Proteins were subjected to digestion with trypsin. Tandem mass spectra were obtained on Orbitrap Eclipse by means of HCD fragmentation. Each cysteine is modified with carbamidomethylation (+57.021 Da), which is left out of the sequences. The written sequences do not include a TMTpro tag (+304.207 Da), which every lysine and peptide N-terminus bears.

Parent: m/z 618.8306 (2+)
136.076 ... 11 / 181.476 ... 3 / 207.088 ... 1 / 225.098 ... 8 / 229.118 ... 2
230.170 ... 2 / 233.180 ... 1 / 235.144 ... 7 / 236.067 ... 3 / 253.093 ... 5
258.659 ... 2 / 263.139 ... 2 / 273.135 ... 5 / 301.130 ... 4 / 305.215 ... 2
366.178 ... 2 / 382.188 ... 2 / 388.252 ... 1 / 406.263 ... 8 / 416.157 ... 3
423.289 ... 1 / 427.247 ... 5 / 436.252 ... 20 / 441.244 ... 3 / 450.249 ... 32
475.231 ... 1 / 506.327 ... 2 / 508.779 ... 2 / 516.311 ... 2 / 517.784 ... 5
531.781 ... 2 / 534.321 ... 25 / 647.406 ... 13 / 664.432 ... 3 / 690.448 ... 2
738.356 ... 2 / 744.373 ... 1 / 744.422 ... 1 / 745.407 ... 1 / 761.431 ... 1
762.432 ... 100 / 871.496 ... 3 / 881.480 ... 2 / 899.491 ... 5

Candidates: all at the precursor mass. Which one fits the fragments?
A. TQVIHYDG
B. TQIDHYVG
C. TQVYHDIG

Which one? B, TQIDHYVG. Match counts for b and y ions: 2 for A, 8 for B and 2 for C.

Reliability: 99%
Marked peaks:
* 475.231 = y4
* 406.263 = b1
* 534.321 = b2
* 647.406 = b3
* 762.432 = b4
* 899.491 = b5
* 450.249 = b5^2
* 531.781 = b6^2
* 516.311 = b2-H2O
* 744.422 = b4-H2O
* 745.407 = b4-NH3
* 881.480 = b5-H2O
* 441.244 = b5-H2O^2
* 506.327 = a2
* 871.496 = a5
* 225.098 = int(DH-CO)
* 229.118 = int(ID)
* 235.144 = int(YV-CO)
* 253.093 = int(DH)
* 263.139 = int(YV)
* 273.135 = int(HY-CO)
* 301.130 = int(HY)
* 366.178 = int(IDH)
* 416.157 = int(DHY)
* 136.076 = Imm-Y
* 305.215 = intact tag